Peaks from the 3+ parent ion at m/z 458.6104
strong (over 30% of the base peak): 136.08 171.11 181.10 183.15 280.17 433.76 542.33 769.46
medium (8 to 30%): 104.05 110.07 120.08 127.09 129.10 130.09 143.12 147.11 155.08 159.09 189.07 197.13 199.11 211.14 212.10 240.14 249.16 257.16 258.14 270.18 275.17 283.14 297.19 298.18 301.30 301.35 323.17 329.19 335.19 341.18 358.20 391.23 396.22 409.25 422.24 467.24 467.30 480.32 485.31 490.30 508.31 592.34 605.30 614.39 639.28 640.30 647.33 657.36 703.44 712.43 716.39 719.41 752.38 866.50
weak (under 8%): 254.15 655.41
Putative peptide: PLPTVPGGLGPIQK (confidence 99%)
PTMs: none; Formula: C64H108N16O17; Error: +1.1 ppm; Cleavages seen: 10 of 13; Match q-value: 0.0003; From protein: T-complex protein 11-like protein 1 (Tcp11l1, Q8BTG3); Residues: 461-474; Species: Mus musculus; Neutral mass: 1372.809 Da; Residues the ladder does not order: P1-L2, P3-T4, P11-I12
Matched peaks:
  129.10 y1-H2O
  130.09 y1-NH3
  147.11 y1
  183.15 a2
  211.14 b2
  212.10 int PGG
  254.15 int VPG
  257.16 y2-H2O
  258.14 y2-NH3
  275.17 y2
  280.17 int PTV-H2O
  298.18 int PTV
  391.23 b4-H2O
  396.22 int GPIQ
  409.25 b4
  433.76 y9(2+)
  467.30 y4-H2O
  480.32 a5
  485.31 y4
  490.30 b5-H2O
  508.31 b5
  542.33 y5
  655.41 y6
  712.43 y7
  719.41 b8
  769.46 y8
  866.50 y9

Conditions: Organism: Mus musculus. The peptides come from proteins digested with trypsin. Instrument and fragmentation method: Q Exactive HF, HCD.